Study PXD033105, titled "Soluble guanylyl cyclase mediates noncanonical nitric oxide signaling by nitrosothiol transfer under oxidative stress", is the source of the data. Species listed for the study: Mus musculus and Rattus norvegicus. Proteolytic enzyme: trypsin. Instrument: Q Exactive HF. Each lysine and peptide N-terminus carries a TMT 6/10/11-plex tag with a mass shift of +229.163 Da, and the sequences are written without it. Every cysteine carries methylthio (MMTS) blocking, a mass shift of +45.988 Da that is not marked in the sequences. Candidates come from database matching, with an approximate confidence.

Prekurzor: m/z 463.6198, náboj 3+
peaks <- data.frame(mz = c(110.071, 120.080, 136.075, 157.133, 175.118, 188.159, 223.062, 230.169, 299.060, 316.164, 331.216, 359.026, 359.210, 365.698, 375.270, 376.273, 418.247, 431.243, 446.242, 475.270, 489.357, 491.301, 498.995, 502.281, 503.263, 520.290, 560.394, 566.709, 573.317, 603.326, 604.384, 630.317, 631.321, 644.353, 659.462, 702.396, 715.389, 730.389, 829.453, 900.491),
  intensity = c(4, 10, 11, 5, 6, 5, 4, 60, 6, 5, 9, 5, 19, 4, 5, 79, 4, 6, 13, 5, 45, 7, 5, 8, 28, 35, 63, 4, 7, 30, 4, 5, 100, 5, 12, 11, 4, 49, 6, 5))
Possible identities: {"ESGQVVAIK": 0.99}
Precursor error: -4.7 ppm | Explained intensity: 77% | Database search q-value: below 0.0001 | Observed mass: 1387.838 Da | Order not fixed by the main ion series: none
What each peak is: {"376.27": "y1", "489.36": "y2", "560.39": "y3", "659.46": "y4", "359.21": "b1", "446.24": "b2", "503.26": "b3", "631.32": "b4", "730.39": "b5", "829.45": "b6", "900.49": "b7", "331.22": "a1", "418.25": "a2", "475.27": "a3", "603.33": "a4", "702.40": "a5", "230.17": "cleaved tag"}